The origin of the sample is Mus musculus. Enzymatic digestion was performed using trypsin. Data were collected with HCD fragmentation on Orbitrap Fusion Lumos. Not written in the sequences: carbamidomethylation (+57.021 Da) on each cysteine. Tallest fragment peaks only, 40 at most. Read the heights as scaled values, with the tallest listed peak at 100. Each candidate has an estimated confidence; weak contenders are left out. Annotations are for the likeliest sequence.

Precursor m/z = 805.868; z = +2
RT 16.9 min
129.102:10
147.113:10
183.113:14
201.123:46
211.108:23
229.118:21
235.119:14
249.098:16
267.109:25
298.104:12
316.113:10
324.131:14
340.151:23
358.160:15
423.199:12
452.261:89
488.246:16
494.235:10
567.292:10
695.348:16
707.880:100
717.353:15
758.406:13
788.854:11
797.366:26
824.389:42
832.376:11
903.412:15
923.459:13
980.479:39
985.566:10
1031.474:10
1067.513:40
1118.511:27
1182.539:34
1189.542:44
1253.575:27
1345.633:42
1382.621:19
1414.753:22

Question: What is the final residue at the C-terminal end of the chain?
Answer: Residue: lysine (K).

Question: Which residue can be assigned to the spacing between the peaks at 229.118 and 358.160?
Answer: The difference is 129.042, which corresponds to glutamate (E), residue mass 129.043.

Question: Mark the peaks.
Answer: y1 +K (147.113) | y4 +PHA (452.261) | y5 +D (567.292) | y6 +Q (695.348) | y7 +E (824.389) | y8 +V (923.459) | y9 +G (980.479) | y10 +S (1067.513) | y11 +D (1182.539) | y12 +A (1253.575) | y13 +E (1382.621) | b2 +EV (229.118) | b3 +E (358.160) | y1-H2O (129.102) | b2-H2O (211.108) | b3-H2O (340.151) | a2 (201.123) | int(PH) (235.119) | int(EAD-H2O) (298.104) | int(EAD) (316.113)

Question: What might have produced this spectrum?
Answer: EVEADSGVEQDPHAK
Confidence in the match: near certain, 99%

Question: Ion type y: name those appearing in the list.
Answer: y1, y4, y5, y6, y7, y8, y9, y10, y11, y12 and y13.

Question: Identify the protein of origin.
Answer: Thioredoxin domain-containing protein 5 (Txndc5, Q91W90), residues 35 to 49.

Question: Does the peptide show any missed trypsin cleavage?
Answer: No missed cleavages.